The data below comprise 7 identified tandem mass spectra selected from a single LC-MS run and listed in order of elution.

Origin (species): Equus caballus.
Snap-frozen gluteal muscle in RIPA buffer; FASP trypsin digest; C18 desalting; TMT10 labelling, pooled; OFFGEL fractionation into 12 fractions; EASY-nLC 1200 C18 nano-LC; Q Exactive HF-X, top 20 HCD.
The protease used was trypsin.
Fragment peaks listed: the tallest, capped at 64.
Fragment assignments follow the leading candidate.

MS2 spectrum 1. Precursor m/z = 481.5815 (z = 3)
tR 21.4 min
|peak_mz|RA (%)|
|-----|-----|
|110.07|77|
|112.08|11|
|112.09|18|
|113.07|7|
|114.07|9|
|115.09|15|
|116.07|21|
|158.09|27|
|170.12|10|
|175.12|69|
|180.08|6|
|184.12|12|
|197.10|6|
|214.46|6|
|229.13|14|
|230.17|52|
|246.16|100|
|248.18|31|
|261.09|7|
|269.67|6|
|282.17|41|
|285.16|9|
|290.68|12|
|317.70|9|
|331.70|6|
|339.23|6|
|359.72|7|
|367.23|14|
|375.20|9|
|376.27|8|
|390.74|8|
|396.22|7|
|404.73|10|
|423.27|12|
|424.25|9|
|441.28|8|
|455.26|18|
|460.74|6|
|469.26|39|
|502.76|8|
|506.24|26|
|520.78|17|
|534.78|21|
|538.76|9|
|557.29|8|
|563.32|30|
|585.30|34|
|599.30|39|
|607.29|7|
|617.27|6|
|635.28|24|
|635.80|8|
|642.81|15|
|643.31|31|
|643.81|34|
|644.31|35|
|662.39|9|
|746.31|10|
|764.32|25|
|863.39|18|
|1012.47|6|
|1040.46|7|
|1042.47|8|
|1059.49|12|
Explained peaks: 175.12 -> y1, 246.16 -> y2, 375.20 -> y3, 506.24 -> y4, 635.28 -> y5, 764.32 -> y6, 863.39 -> y7, 538.76 -> y9^2+, 367.23 -> b1, 184.12 -> b1^2+, 424.25 -> b2, 290.68 -> b3^2+, 404.73 -> b5^2+, 469.26 -> b6^2+, 534.78 -> b7^2+, 599.30 -> b8^2+, 158.09 -> y1-NH3, 229.13 -> y2-NH3, 617.27 -> y5-H2O, 746.31 -> y6-H2O, 1059.49 -> y9-NH3, 563.32 -> b3-NH3, 282.17 -> b3-NH3^2+, 662.39 -> b4-NH3, 331.70 -> b4-NH3^2+, 396.22 -> b5-NH3^2+, 460.74 -> b6-NH3^2+, 339.23 -> a1, 261.09 -> internal EM, 110.07 -> imm. H, 112.09 -> imm. R-NH3, 230.17 -> cleaved tag
Interpretation: (tmt)-HGRVEEMEAR
ID confidence: 99%
Molecular formula: C56[13C]4H100N19[15N]O19S
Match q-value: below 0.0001
Order not shown by the fragments: none

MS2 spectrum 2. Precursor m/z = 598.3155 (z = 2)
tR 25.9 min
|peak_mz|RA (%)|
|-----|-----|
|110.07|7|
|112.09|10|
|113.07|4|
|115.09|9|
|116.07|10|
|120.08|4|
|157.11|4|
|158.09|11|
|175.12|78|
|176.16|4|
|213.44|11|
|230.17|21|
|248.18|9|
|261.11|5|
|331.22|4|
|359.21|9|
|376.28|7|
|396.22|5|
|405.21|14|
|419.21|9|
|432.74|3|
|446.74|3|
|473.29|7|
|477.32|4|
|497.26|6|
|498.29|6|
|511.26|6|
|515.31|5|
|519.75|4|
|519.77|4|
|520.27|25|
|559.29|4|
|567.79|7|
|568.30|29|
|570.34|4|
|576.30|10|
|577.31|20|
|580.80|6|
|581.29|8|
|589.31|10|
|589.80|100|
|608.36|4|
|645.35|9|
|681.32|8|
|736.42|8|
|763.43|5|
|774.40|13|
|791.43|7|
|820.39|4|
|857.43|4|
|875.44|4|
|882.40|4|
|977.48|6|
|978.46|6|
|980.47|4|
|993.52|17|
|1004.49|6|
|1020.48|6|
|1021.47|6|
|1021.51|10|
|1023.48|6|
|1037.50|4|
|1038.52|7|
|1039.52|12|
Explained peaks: 175.12 -> y1, 405.21 -> y3, 681.32 -> y5, 419.21 -> y6^2+, 359.21 -> b1, 515.31 -> b2, 791.43 -> b4, 396.22 -> b4^2+, 446.74 -> b5^2+, 1021.51 -> b6, 511.26 -> b6^2+, 157.11 -> y1-H2O, 158.09 -> y1-NH3, 820.39 -> y6-NH3, 498.29 -> b2-NH3, 645.35 -> b3-NH3, 774.40 -> b4-NH3, 875.44 -> b5-NH3, 1004.49 -> b6-NH3, 331.22 -> a1, 763.43 -> a4, 993.52 -> a6, 589.31 -> prec-H2O^2+, 589.80 -> prec-NH3^2+, 112.09 -> imm. R-NH3, 120.08 -> imm. F, 230.17 -> cleaved tag
Interpretation: (tmt)-ERFETER
ID confidence: 99%
Molecular formula: C48[13C]4H83N14[15N]O17
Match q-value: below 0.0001
Order not shown by the fragments: F3-E4

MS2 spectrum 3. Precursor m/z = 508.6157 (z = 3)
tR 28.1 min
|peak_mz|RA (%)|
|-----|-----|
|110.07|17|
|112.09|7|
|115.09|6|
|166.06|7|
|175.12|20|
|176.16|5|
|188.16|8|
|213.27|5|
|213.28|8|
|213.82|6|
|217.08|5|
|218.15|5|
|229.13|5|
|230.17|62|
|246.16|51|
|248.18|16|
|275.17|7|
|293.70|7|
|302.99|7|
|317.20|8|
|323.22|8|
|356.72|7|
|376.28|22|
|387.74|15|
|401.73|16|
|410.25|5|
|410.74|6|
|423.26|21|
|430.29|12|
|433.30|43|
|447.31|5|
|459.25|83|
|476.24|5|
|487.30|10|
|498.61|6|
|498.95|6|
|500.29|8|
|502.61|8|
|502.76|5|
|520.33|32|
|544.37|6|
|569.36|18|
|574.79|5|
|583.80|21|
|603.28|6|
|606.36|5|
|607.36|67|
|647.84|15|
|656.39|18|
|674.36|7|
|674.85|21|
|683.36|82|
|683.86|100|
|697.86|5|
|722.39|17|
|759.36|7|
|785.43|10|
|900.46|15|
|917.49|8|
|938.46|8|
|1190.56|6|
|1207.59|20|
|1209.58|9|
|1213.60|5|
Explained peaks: 376.28 -> y1, 433.30 -> y2, 520.33 -> y3, 607.36 -> y4, 722.39 -> y5, 938.46 -> y7, 317.20 -> b1, 430.29 -> b2, 293.70 -> b3^2+, 401.73 -> b5^2+, 917.49 -> b6, 459.25 -> b6^2+, 502.76 -> b7^2+, 574.79 -> b9^2+, 569.36 -> b3-NH3, 656.39 -> b4-NH3, 785.43 -> b5-NH3, 900.46 -> b6-NH3, 502.61 -> prec-H2O^3+, 112.09 -> imm. R-NH3, 230.17 -> cleaved tag
Interpretation: (tmt)-SLRSEDSSGK(tmt)
ID confidence: 99%
Molecular formula: C57[13C]8H112N16[15N]2O23
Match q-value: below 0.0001
Order not shown by the fragments: S4-E5

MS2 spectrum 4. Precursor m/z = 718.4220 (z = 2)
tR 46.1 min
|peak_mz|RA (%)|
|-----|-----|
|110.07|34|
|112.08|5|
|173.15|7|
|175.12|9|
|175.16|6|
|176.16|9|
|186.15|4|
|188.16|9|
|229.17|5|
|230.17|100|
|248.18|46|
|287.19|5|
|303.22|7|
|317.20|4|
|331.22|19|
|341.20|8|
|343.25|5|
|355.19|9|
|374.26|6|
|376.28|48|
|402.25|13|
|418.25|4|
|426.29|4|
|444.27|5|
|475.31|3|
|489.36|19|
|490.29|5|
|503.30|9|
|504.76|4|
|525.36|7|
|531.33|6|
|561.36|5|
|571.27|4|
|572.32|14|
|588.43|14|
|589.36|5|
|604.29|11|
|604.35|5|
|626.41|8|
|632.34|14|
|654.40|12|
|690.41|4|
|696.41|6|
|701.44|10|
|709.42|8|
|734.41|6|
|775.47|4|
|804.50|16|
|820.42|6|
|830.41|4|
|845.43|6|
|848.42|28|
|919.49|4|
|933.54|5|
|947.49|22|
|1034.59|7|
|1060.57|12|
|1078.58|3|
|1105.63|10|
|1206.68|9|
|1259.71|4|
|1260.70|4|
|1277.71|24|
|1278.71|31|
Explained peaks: 376.28 -> y1, 489.36 -> y2, 588.43 -> y3, 804.50 -> y5, 933.54 -> y6, 1034.59 -> y7, 1105.63 -> y8, 331.22 -> b1, 402.25 -> b2, 503.30 -> b3, 632.34 -> b4, 848.42 -> b6, 947.49 -> b7, 1060.57 -> b8, 830.41 -> b6-H2O, 303.22 -> a1, 374.26 -> a2, 475.31 -> a3, 604.35 -> a4, 820.42 -> a6, 919.49 -> a7, 709.42 -> prec-H2O^2+, 230.17 -> cleaved tag
Interpretation: (tmt)-TATESEVLK(tmt)
ID confidence: 99%
Molecular formula: C57[13C]8H112N12[15N]2O21
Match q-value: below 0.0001
Order not shown by the fragments: S5-E6

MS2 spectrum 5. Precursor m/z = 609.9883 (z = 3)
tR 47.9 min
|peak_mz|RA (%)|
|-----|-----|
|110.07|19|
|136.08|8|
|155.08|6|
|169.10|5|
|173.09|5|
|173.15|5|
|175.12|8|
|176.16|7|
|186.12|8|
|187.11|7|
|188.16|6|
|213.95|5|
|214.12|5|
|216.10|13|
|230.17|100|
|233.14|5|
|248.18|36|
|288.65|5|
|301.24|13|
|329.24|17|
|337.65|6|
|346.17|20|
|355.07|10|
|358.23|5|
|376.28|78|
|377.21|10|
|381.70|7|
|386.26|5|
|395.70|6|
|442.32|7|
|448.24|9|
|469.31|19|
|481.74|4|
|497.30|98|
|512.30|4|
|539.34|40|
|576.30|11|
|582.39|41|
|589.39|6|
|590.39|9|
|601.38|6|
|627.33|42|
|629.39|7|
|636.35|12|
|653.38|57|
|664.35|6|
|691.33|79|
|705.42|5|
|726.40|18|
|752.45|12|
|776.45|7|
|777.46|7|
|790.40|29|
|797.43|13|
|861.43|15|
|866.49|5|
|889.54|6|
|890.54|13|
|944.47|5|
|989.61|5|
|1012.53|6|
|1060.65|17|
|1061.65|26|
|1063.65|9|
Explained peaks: 376.28 -> y1, 539.34 -> y2, 653.38 -> y3, 752.45 -> y4, 866.49 -> y5, 377.21 -> b1, 448.24 -> b2, 576.30 -> b3, 691.33 -> b4, 790.40 -> b5, 861.43 -> b6, 636.35 -> y3-NH3, 512.30 -> b3-CH4SO, 627.33 -> b4-CH4SO, 726.40 -> b5-CH4SO, 797.43 -> b6-CH4SO, 944.47 -> b7-H2O, 1012.53 -> b8-CH4SO, 136.08 -> imm. Y, 230.17 -> cleaved tag
Interpretation: (tmt)-M(ox)AQDVATNVNYK(tmt)
ID confidence: 99%
Molecular formula: C73[13C]8H132N18[15N]2O25S
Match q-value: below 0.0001
Order not shown by the fragments: none

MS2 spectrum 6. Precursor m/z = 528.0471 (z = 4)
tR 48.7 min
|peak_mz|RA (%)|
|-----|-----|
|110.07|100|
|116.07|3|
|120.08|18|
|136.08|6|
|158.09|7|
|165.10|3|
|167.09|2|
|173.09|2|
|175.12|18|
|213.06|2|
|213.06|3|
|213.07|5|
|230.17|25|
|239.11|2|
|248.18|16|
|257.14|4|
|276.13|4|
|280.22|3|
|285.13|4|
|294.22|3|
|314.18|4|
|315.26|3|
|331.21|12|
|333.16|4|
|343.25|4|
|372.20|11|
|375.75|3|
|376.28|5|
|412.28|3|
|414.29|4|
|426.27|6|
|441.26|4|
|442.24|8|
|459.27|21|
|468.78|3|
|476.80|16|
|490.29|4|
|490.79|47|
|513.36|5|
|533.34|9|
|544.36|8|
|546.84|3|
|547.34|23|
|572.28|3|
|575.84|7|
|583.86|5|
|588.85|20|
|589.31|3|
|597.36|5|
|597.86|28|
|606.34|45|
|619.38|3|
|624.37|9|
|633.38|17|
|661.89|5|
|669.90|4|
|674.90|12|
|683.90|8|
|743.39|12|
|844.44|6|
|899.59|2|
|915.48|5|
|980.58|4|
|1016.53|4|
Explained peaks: 175.12 -> y1, 331.21 -> y3, 459.27 -> y4, 606.34 -> y5, 743.39 -> y6, 372.20 -> y6^2+, 844.44 -> y7, 915.48 -> y8, 1016.53 -> y9, 294.22 -> b1^2+, 375.75 -> b2^2+, 426.27 -> b3^2+, 980.58 -> b4, 490.79 -> b4^2+, 547.34 -> b5^2+, 597.86 -> b6^2+, 633.38 -> b7^2+, 683.90 -> b8^2+, 158.09 -> y1-NH3, 314.18 -> y3-NH3, 441.26 -> y4-H2O, 442.24 -> y4-NH3, 589.31 -> y5-NH3, 588.85 -> b6-H2O^2+, 624.37 -> b7-H2O^2+, 674.90 -> b8-H2O^2+, 173.09 -> internal TA, 239.11 -> internal TH, 257.14 -> internal HF-CO, 276.13 -> internal FQ, 285.13 -> internal HF, 333.16 -> internal FQG, 110.07 -> imm. H, 120.08 -> imm. F, 136.08 -> imm. Y, 230.17 -> cleaved tag
Interpretation: (tmt)-K(tmt)YTEITATHFQGVR
ID confidence: 99%
Molecular formula: C90[13C]8H155N23[15N]2O26
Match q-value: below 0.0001
Order not shown by the fragments: G12-V13

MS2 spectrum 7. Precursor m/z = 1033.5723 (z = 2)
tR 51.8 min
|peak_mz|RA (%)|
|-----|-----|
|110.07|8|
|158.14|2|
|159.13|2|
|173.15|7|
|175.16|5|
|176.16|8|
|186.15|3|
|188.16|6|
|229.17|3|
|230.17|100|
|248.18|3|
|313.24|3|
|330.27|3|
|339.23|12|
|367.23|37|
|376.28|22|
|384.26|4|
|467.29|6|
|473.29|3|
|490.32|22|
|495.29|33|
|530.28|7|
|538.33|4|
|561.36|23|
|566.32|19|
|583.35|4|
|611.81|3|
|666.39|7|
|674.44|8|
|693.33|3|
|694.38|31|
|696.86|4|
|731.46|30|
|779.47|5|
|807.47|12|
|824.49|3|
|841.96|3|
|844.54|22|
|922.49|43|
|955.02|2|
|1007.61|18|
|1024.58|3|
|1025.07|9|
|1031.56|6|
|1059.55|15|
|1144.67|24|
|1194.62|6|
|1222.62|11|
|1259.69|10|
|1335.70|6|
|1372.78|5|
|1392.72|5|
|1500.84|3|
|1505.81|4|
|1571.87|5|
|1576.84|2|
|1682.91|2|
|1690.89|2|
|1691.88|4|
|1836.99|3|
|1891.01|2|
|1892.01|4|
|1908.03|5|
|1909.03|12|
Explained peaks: 376.28 -> y1, 490.32 -> y2, 561.36 -> y3, 674.44 -> y4, 731.46 -> y5, 844.54 -> y6, 1007.61 -> y7, 1144.67 -> y8, 1259.69 -> y9, 1372.78 -> y10, 1500.84 -> y11, 1571.87 -> y12, 367.23 -> b1, 495.29 -> b2, 566.32 -> b3, 694.38 -> b4, 807.47 -> b5, 922.49 -> b6, 1059.55 -> b7, 530.28 -> b7^2+, 1222.62 -> b8, 611.81 -> b8^2+, 1335.70 -> b9, 1392.72 -> b10, 696.86 -> b10^2+, 1505.81 -> b11, 1576.84 -> b12, 1690.89 -> b13, 473.29 -> y2-NH3, 1682.91 -> y13-NH3, 841.96 -> y13-NH3^2+, 339.23 -> a1, 467.29 -> a2, 538.33 -> a3, 666.39 -> a4, 779.47 -> a5, 1031.56 -> a7, 1194.62 -> a8, 1024.58 -> prec-H2O^2+, 1025.07 -> prec-NH3^2+, 110.07 -> imm. H, 230.17 -> cleaved tag, 1691.88 -> b13 isotope
Interpretation: (tmt)-HQAQIDHYLGLANK(tmt)
ID confidence: 99%
Molecular formula: C87[13C]8H150N24[15N]2O25
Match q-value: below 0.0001
Order not shown by the fragments: none